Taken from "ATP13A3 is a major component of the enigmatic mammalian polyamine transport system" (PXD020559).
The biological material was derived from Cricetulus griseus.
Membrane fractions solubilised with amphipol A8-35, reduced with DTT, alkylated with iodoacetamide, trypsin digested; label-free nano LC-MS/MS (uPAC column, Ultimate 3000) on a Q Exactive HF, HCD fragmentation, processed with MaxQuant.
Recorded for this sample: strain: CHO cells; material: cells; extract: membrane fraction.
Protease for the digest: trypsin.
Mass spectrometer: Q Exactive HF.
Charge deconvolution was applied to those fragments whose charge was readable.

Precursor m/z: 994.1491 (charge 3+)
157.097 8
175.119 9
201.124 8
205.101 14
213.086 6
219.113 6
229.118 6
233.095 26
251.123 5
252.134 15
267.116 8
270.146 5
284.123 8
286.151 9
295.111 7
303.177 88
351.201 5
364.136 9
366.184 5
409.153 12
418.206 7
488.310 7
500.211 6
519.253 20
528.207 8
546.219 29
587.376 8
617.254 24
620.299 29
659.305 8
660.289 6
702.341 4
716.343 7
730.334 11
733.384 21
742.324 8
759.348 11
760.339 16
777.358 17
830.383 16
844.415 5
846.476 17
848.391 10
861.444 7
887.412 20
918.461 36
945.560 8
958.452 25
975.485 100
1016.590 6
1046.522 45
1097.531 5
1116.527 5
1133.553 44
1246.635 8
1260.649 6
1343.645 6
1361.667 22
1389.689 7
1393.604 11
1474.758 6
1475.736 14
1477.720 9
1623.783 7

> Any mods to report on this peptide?
No.

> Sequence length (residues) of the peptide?
Length: 28 residues.

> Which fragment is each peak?
975.485: y9 | 303.177: y2 | 1046.522: y10 | 1133.553: y11 | 918.461: y8 | 546.219: internal PDAFD | 620.299: y5 | 958.452: y9-NH3 | 1361.667: y13 | 733.384: y6 | 519.253: y4 | 777.358: b7 | 760.339: b7-NH3 | 830.383: b8-H2O | 252.134: internal PAT-H2O | 409.153: b3 | 759.348: b7-H2O | 1393.604: b13 | 848.391: b8 | 175.119: y1 | 286.151: y2-NH3 | 267.116: a2 | 201.124: internal TV | 1246.635: y12 | 659.305: internal PDAFDI | 284.123: internal APD | 295.111: b2 | 418.206: y3 | 861.444: y7 | 229.118: internal DI | 219.113: internal AF | 213.086: internal PD | 1474.758: y14 | 251.123: y4-H2O++ | 270.146: internal PAT | 844.415: y7-NH3 | 1116.527: y11-NH3

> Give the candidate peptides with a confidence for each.
YMNPATVAPDAFDIIDLSAGGQLTTDQR
Chance of being right: 99%

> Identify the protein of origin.
Ras GTPase-activating-like protein IQGAP1 (I79_022378, G3IF62), residues 1195 to 1222; number of other genes with the same peptide: 1.

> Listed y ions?
y1, y2, y3, y4, y5, y6, y7, y8, y9, y10, y11, y12, y13 and y14.

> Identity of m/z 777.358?
m/z 777.358 = b7; the first 7 residues (YMNPATV), charge 1+.